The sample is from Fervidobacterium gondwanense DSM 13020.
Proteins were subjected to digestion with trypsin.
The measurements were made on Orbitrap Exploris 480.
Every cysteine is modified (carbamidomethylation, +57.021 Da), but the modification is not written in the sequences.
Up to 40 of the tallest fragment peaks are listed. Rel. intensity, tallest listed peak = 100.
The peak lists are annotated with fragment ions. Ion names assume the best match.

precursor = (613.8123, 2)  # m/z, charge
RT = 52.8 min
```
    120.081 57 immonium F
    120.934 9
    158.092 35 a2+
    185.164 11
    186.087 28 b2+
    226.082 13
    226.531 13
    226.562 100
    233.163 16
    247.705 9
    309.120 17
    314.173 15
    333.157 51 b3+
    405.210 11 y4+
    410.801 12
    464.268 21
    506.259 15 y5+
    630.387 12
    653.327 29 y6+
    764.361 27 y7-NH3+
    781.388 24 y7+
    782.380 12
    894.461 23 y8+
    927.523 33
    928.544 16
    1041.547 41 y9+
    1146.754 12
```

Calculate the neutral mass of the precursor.
The expression (m/z − 1.00728) × 2 evaluates to 1225.610 Da.

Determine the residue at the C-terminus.
K (lysine).

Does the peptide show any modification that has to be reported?
No, nothing to report.

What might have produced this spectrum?
NAFIQFTGNSK
Chance of being right: 99%